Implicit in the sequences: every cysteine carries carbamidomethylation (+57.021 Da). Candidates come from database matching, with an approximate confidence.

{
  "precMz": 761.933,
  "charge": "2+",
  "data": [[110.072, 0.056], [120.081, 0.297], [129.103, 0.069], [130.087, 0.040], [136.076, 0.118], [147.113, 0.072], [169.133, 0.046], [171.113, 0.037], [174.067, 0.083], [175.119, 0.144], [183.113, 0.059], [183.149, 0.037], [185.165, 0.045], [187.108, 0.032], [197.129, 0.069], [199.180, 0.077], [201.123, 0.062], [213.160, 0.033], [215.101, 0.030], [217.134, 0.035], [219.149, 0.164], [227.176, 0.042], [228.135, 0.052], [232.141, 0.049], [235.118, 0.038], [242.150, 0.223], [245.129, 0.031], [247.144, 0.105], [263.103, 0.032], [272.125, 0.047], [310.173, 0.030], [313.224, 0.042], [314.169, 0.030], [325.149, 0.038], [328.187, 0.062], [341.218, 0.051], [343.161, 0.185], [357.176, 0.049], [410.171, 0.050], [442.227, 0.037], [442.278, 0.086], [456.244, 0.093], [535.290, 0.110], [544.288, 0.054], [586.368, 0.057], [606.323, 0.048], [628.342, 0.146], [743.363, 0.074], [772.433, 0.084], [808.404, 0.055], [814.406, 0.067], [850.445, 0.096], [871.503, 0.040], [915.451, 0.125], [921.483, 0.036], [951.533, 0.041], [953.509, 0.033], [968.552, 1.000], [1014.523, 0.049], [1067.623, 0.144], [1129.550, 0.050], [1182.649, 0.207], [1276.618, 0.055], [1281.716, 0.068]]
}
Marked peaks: y1 = 175.12, y2 = 232.14, y5 = 586.37, y7 = 772.43, y8 = 871.50, y9 = 968.55, y10 = 1067.62, y11 = 1182.65, y12 = 1281.72, b3 = 242.15, b4 = 341.22, b5 = 456.24, y9-NH3 = 951.53, a4 = 313.22, internal VDV = 314.17, internal IVD = 328.19
Putative peptide: GAIVDVPVGEQLLGR 99%
Chemical formula: C67H115N19O21 | Theoretical neutral mass: 1521.8515 Da | Matched intensity: 42% | Bonds covered: 9 of 14

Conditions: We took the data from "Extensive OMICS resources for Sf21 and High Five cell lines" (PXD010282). The study covers Spodoptera frugiperda and Trichoplusia ni. Experimental condition: strain: Sf21; material: cells; extract: tryptic peptides, high pH reversed-phase prefractionated; method: MaxQuant Andromeda peak list, HCD FTMS. Proteolysis: trypsin. Where isotope peaks gave a fragment's charge, it was converted to its singly charged m/z.